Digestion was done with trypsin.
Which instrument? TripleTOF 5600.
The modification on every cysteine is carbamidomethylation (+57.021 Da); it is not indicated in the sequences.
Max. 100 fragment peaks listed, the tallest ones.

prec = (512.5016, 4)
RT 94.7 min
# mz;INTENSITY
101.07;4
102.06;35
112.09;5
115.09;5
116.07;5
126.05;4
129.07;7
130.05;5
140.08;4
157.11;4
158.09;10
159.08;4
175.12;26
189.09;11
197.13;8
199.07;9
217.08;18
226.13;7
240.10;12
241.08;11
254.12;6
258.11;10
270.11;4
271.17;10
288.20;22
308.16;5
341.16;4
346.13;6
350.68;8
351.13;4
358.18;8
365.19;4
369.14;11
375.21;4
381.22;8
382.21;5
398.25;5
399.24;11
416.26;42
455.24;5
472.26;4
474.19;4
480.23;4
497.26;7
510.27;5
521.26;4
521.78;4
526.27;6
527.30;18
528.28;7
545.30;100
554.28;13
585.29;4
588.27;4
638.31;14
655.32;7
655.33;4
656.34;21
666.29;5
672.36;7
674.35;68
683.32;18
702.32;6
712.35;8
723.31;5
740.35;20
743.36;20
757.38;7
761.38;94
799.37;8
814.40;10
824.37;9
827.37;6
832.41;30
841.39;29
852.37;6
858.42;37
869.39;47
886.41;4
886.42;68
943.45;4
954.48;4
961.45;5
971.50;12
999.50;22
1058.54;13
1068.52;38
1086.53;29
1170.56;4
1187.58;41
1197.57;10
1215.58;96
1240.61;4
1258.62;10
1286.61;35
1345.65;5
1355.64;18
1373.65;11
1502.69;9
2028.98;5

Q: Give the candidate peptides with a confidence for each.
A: RNSRGEGEISEASEEQIR (99%)

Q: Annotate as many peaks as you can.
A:
ion	m/z
immonium Q	101.07
immonium E	102.06
immonium R-NH3	112.09
y1-H2O	157.11
y1-NH3	158.09
int. AS	159.08
y1	175.12
int. SE-CO	189.09
int. SE-H2O	199.07
int. SE	217.08
int. EQ-H2O	240.10
b2-NH3	254.12
int. EQ	258.11
y2-NH3	271.17
y2	288.20
b3-NH3	341.16
int. SEE	346.13
b6^2+	350.68
b3	358.18
y3-H2O	398.25
y3-NH3	399.24
y3	416.26
int. SEEQ	474.19
b4-NH3	497.26
y4-H2O	527.30
y4-NH3	528.28
y4	545.30
b5-NH3	554.28
y5-H2O	656.34
y5	674.35
b6-NH3	683.32
b7-NH3	740.35
y6-H2O	743.36
b7	757.38
y6	761.38
y7-H2O	814.40
y7	832.41
a8	858.42
b8-NH3	869.39
b8	886.41
y8-H2O	943.45
y8	961.45
a9	971.50
b9	999.50
a10	1058.54
b10-H2O	1068.52
b10	1086.53
a11	1187.58
b11-H2O	1197.57
b11	1215.58
a12	1258.62
b12	1286.61
a13	1345.65
b13-H2O	1355.64
b13	1373.65
b14	1502.69

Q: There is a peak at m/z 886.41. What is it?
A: Assignment for m/z 886.41: b8, i.e. the first 8 residues (RNSRGEGE), charge 1+.